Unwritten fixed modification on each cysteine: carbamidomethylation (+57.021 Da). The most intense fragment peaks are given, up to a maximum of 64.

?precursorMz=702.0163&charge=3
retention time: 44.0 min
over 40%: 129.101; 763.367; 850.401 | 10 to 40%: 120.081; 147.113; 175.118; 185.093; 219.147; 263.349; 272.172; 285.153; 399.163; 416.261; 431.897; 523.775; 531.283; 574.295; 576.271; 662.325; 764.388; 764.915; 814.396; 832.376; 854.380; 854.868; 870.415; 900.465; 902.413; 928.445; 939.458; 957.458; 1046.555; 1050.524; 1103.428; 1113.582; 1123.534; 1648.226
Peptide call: VFCVHGGLSPSISTMDQIR (very strong, 99%)
Calculated monoisotopic mass: 2103.0241 Da | Bond coverage: 9 of 18 | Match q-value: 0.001 | Source protein: Serine/threonine-protein phosphatase 4 catalytic subunit 1 (pph-4.1, Q9XW79) | Precursor neutral mass: 2103.027 Da
Fragment ions: 175.118 -> y(1), 416.261 -> y(3), 531.283 -> y(4), 662.325 -> y(5), 763.367 -> y(6), 850.401 -> y(7), 1050.524 -> y(9), 574.295 -> y(10)^2, 870.415 -> b(8), 957.458 -> b(9), 939.458 -> b(9)-H2O, 1123.534 -> b(11)-H2O, 219.147 -> a(2), 185.093 -> internal SP, 120.081 -> F immonium

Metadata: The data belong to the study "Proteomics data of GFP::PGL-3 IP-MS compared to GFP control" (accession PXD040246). The sample was taken from Caenorhabditis elegans. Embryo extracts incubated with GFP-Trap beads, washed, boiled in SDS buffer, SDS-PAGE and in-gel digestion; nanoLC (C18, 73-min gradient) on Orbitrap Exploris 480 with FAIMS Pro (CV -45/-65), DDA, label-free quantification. The sample: material: embryos; treatment: heat stress (26 °C); extract: GFP-Trap immunoprecipitation. The peptides come from proteins digested with trypsin. Instrument = Orbitrap Exploris 480; fragmentation = HCD.